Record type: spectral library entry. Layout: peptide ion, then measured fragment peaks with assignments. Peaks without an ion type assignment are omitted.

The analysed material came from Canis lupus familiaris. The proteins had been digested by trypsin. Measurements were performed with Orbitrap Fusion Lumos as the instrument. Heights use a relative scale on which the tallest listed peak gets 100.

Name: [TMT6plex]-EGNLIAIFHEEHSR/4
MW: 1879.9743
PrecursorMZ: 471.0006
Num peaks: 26
110.071 20 imm(H)
120.080 11 imm(F)
157.133 17 internal-IA-28
175.119 5 y1
185.128 11 internal-IA
230.170 14 tag ion
239.114 4 internal-HE-28
249.098 4 internal-HE-18
257.139 7 internal-FH-28
262.151 5 y2
267.108 7 internal-HE
285.135 16 internal-FH
398.223 6 b2-18
416.234 19 b2
502.283 26 a3
527.758 4 y8^2
528.254 19 y4
530.278 100 b3
615.367 32 a4
639.286 5 y5-18
643.362 42 b4
657.297 41 y5
777.331 4 y6-17
794.355 74 y6
941.424 46 y7
1125.545 11 y9
Assignment confidence: 99%

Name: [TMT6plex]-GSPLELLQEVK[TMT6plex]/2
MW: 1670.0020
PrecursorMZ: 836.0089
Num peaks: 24
230.170 100 tag ion
287.192 19 b1
340.187 12 internal-PLE
346.228 38 a2
374.224 42 b2
376.276 58 y1
453.270 15 b3-18
475.344 46 y2
584.360 23 b4
604.388 16 y3
685.408 13 a5
713.403 73 b5
732.445 21 y4
798.492 13 a6
826.488 40 b6
845.530 33 y5
939.574 28 b7
958.615 24 y6
1067.633 39 b8
1069.646 12 y7-18
1087.650 15 y7
1196.678 26 b9
1295.742 15 b10
1297.791 34 y9
Assignment confidence: 99%

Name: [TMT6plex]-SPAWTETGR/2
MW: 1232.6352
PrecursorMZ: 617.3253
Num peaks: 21
158.092 11 y1-17
175.118 29 y1
215.114 12 y2-17
230.170 100 tag ion
289.207 30 a1
316.161 10 y3-17
317.202 43 b1
333.188 39 y3
355.177 7 internal-PAW
457.297 8 a3
459.225 7 y8^2
485.291 25 b3
643.377 7 a4
671.371 23 b4
749.358 9 y6
772.417 16 b5
820.392 11 y7
873.469 7 a6
901.461 26 b6
917.448 70 y8
1059.522 8 b8
Assignment confidence: 99%

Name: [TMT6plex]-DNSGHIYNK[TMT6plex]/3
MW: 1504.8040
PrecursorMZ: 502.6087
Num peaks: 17
110.071 40 imm(H)
136.075 14 imm(Y)
230.170 42 tag ion
345.197 4 b1
376.276 20 y1
427.222 5 b6^2
459.241 7 b2
473.292 5 y2-17
490.319 33 y2
518.278 8 a3
546.272 12 b3
575.301 9 a4
603.295 100 b4
653.383 56 y3
712.358 59 a5
740.354 49 b5
766.468 14 y4
Assignment confidence: 99%

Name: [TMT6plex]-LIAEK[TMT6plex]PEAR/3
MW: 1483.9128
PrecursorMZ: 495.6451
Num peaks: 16
158.092 12 y1-17
229.129 9 y2-17
230.170 100 tag ion
246.156 86 y2
315.259 17 a1
343.254 31 b1
415.258 15 y5^2
456.337 27 b2
472.252 18 y4
527.375 19 b3
656.416 24 b4
1013.677 69 b5
1029.587 28 y7
1142.673 34 y8
1211.778 24 a7
1239.771 87 b7
Assignment confidence: 99%